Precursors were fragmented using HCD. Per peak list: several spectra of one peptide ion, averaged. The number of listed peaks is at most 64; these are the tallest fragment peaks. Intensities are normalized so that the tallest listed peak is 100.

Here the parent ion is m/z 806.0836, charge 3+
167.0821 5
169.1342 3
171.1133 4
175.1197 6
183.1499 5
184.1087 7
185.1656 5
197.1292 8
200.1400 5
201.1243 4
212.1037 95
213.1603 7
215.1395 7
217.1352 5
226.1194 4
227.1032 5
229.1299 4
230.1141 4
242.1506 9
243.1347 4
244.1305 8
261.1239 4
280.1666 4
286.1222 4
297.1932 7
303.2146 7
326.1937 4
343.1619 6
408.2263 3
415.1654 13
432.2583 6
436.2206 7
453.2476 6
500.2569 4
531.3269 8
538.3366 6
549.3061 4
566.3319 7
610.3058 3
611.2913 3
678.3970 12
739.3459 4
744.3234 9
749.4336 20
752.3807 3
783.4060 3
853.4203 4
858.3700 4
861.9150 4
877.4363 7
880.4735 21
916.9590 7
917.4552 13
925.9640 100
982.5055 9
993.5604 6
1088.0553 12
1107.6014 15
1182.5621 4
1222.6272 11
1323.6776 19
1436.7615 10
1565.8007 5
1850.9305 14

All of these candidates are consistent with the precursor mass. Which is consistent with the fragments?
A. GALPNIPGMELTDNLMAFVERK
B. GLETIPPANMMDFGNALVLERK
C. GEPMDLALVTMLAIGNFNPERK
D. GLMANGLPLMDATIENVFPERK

(A)

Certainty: 0.99
Explained peaks:
internal PN-CO: 184.11
internal LT-H2O: 197.13
internal PN: 212.10
internal LT: 215.14
b3: 242.15
internal EL: 243.13
internal PGM: 286.12
y2: 303.21
internal DNL: 343.16
internal PGME: 415.17
y3: 432.26
b5-NH3: 436.22
b5: 453.25
y4: 531.33
a6: 538.34
b6-NH3: 549.31
b6: 566.33
internal PNIPGM: 610.31
y5: 678.40
y6: 749.43
y13++: 783.41
y15++: 877.44
y7: 880.47
y16-H2O++: 916.96
y16-NH3++: 917.46
y16++: 925.96
y17++: 982.51
y8: 993.56
y19++: 1088.06
y9: 1107.60
y10: 1222.63
y11: 1323.68
y12: 1436.76
y13: 1565.80
y16: 1850.93